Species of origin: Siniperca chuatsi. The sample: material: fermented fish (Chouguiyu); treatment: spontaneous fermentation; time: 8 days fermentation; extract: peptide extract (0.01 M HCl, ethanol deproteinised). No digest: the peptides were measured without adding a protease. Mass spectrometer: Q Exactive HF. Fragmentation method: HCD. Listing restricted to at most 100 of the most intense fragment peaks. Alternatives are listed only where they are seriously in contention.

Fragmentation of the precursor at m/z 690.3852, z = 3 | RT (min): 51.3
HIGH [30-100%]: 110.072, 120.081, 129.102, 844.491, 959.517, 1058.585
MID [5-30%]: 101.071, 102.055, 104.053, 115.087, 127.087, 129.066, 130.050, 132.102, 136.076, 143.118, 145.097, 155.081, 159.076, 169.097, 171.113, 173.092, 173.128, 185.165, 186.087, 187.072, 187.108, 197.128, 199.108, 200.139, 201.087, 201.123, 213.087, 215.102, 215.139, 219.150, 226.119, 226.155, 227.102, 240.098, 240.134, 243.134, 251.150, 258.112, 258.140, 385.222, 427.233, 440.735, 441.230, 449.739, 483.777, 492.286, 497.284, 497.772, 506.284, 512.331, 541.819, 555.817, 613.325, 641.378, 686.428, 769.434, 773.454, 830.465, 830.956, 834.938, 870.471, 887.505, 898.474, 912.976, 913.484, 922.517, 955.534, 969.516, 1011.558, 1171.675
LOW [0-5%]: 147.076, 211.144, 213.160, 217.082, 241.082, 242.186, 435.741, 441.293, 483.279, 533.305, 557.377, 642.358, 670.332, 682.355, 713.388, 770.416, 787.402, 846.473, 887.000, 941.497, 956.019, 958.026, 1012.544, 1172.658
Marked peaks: 132.102 = y1, 557.377 = y5, 686.428 = y6, 773.454 = y7, 844.491 = y8, 959.517 = y9, 1058.585 = y10, 1171.675 = y11, 441.293 = b4, 512.331 = b5, 641.378 = b6, 769.434 = b7, 385.222 = b7++, 898.474 = b8, 449.739 = b8++, 1011.558 = b9, 506.284 = b9++, 555.817 = b10++, 613.325 = b11++, 834.938 = b15++, 912.976 = b17++, 969.516 = b18++, 941.497 = y9-H2O, 440.735 = b8-H2O++, 441.230 = b8-NH3++, 497.284 = b9-H2O++, 497.772 = b9-NH3++, 101.071 = imm. Q, 102.055 = imm. E, 913.484 = b17++ iso1
Peptide call: GRKVAEQELVDASERVGLL
Est. probability: 99%
Mods: none | Calculated monoisotopic mass: 2068.1277 Da | Precursor mass error: +2.9 ppm | Intensity explained: 39% | Bonds covered: 14 of 18 | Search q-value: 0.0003 | Precursor neutral mass: 2068.134 Da | Order not shown by the fragments: G1-V4, V16-G17